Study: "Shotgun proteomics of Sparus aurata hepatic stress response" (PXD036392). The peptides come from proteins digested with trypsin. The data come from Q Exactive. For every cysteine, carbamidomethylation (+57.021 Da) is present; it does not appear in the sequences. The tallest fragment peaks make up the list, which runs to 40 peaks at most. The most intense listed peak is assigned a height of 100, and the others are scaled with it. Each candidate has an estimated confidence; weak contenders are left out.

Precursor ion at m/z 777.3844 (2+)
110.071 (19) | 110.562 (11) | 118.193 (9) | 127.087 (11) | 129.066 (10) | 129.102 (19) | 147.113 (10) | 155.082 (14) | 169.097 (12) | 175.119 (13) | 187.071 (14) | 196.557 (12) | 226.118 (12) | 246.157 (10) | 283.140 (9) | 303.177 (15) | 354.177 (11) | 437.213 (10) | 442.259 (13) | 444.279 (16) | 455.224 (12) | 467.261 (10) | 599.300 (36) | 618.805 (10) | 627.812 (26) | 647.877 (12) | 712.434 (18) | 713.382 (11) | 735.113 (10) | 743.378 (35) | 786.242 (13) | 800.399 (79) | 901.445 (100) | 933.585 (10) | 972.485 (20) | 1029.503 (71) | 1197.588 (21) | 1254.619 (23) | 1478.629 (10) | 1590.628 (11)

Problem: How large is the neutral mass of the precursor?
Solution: Using (m/z − 1.00728) × 2, the mass is 1552.754 Da.

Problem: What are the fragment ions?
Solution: [(175.119, "y1"), (246.157, "y2"), (303.177, "y3"), (743.378, "y8"), (800.399, "y9"), (901.445, "y10"), (972.485, "y11"), (1029.503, "y12"), (1197.588, "y14"), (599.300, "y14^2+"), (1254.619, "y15"), (627.812, "y15^2+"), (187.071, "b2"), (618.805, "y15-H2O^2+"), (127.087, "internal GP-CO"), (129.066, "internal AG"), (155.082, "internal GP"), (169.097, "internal PA"), (226.118, "internal GPA"), (283.140, "internal GPAG"), (455.224, "internal PAGATG")]

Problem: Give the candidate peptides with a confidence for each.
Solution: GEIGPAGATGPSGAQGAR
Probability: 0.99